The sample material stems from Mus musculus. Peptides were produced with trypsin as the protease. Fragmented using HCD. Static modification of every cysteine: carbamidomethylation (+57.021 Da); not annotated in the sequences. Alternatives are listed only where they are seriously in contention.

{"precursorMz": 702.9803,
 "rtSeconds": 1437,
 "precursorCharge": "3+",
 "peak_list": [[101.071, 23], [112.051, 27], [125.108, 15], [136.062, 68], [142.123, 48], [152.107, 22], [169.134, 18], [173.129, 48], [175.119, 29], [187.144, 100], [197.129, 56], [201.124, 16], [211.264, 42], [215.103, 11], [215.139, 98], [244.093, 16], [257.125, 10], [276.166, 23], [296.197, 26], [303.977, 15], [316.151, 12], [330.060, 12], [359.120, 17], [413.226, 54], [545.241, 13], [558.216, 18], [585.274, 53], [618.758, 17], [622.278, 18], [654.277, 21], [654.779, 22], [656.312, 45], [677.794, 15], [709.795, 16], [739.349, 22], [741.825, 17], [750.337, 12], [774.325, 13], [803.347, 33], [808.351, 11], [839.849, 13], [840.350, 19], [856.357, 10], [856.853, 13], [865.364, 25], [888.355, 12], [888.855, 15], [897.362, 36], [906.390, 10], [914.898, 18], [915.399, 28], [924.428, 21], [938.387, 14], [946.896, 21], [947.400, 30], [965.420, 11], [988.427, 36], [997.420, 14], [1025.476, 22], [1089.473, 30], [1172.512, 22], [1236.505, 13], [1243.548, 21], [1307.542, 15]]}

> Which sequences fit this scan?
{"LTVDDQQAM(+15.99)TGQM(+15.99)AGDHTR": "99%"}

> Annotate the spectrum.
ion	m/z
immonium Q	101.071
TV-CO internal	173.129
y1	175.119
a2	187.144
b2-H2O	197.129
TV internal	201.124
VD internal	215.103
b2	215.139
DQ internal	244.093
QQ internal	257.125
y2	276.166
b3-H2O	296.197
TVD internal	316.151
DDQ internal	359.120
y3	413.226
y10++	545.241
y5	585.274
y11++	618.758
y12-CH4SO++	622.278
y12++	654.277
y12++ isotope	654.779
y6	656.312
y13-NH3++	709.795
y7-CH4SO	739.349
y7	803.347
y15++	839.849
y15++ isotope	840.350
y16-CH4SO++	865.364
y16-H2O++	888.355
y16-NH3++	888.855
y16++	897.362
y17-CH4SO++	914.898
y17-CH4SO++ isotope	915.399
y9-CH4SO	924.428
y17-NH3++	938.387
y17++	946.896
y17++ isotope	947.400
y18-CH4SO++	965.420
y9	988.427
y18++	997.420
y10-CH4SO	1025.476
y10	1089.473
y11-CH4SO	1172.512
y11	1236.505
y12-CH4SO	1243.548
y12	1307.542

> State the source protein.
Neurexin-1 (Nrxn1, Q9CS84), residues 830 to 848.

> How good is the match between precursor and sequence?
Error +4.0 ppm vs. calculated m/z 702.9775.

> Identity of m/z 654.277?
The signal at m/z 654.277 is annotated y12++: the last 12 residues (AMTGQMAGDHTR), charge 2+.

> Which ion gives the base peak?
At m/z 187.144 the ion is a2, which denotes the first 2 residues (LT), charge 1+, minus CO.